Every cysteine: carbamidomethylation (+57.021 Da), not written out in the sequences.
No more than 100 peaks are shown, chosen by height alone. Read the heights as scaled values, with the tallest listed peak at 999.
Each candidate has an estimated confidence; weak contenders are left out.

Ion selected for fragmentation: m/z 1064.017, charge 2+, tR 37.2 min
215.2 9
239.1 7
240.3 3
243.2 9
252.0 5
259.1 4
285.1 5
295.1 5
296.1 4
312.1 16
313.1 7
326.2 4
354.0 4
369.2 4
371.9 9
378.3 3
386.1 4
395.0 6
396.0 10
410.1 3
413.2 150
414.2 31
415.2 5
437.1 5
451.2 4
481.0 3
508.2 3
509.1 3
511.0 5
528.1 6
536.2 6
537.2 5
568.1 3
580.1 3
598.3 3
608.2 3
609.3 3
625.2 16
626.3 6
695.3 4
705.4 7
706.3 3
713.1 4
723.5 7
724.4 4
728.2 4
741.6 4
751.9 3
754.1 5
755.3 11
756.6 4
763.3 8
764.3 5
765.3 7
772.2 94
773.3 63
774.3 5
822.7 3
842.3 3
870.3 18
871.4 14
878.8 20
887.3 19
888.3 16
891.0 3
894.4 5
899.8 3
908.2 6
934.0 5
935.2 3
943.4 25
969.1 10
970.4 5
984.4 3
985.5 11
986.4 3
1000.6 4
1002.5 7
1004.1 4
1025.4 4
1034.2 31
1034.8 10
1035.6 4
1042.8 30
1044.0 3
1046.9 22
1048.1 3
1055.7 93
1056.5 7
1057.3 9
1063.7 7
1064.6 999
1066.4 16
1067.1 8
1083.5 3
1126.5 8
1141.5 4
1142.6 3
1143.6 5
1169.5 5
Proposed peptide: LEELTHFVRDDFPDTHR
Confidence: 0.99
Mods: none; Molecular formula: C94H139N27O30; Explained intensity: 20%; Bonds covered: 9 of 16; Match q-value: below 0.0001; Taxon: Bacillus subtilis; Measured neutral mass: 2126.019 Da; Residues whose order the peaks leave open: L1-E2, L4-F7, V8-D10, H16-R17
Interpreted peaks:
295.1	y2-NH3
312.1	y2
354.0	b3-H2O
413.2	y3
414.2	y3 isotope
528.1	y4
568.1	b5-H2O
608.2	y5-NH3
625.2	y5
626.3	y5 isotope
695.3	a6
772.2	y6
870.3	b7
878.8	y14^2+
887.3	y7
943.4	y15^2+
984.4	y8-H2O

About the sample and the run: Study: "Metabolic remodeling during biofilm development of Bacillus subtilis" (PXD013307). The sample derives from Bacillus subtilis subsp. subtilis NCIB 3610 = ATCC 6051 = DSM 10. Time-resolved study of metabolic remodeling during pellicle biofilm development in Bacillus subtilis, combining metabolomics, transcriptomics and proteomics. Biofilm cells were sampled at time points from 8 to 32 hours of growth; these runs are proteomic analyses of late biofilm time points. Experimental condition: strain: NCIB 3610; material: pellicle biofilm cells; time: 28 h. The protein sample was treated with trypsin for digestion. The technique used to fragment the peptides was HCD. Low-resolution MS/MS; allow 0.5 m/z on fragment masses.